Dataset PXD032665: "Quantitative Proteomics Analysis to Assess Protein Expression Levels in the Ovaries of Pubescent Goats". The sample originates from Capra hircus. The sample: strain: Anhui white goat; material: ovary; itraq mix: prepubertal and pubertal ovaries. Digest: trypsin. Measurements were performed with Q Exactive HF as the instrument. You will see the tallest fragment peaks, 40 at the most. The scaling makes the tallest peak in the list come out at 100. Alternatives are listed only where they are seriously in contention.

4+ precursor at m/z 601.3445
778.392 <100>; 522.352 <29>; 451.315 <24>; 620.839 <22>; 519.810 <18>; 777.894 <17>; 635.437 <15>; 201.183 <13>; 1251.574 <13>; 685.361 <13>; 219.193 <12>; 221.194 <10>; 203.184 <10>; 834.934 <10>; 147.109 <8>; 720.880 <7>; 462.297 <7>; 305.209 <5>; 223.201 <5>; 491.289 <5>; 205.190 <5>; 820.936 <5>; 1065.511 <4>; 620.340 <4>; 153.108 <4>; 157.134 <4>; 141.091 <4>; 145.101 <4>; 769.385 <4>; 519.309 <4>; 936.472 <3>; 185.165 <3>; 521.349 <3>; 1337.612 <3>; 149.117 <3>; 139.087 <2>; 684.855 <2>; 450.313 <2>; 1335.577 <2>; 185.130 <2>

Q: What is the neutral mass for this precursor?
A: First m/z − 1.00728, then × 4: 2401.349 Da.

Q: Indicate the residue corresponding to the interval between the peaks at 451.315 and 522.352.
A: The spacing of 71.037 matches alanine (A), whose residue mass is 71.037.

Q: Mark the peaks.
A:
m/z 451.315: y1 +K(itraq8)
m/z 522.352: y2 +A
m/z 635.437: y3 +L
m/z 491.289: b1 +(itraq8)-W
m/z 462.297: b2^2 +K(itraq8)
m/z 519.810: b3^2 +D
m/z 620.839: b5^2 +SD
m/z 685.361: b6^2 +E
m/z 720.880: b7^2 +A
m/z 778.392: b8^2 +D
m/z 834.934: b9^2 +L
m/z 769.385: b8-H2O^2
m/z 305.209: intact tag

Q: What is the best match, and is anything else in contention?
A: {"(itraq8)-WK(itraq8)DSDEADLVLAK(itraq8)": 0.99}

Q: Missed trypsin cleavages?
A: After K2; 1 in total.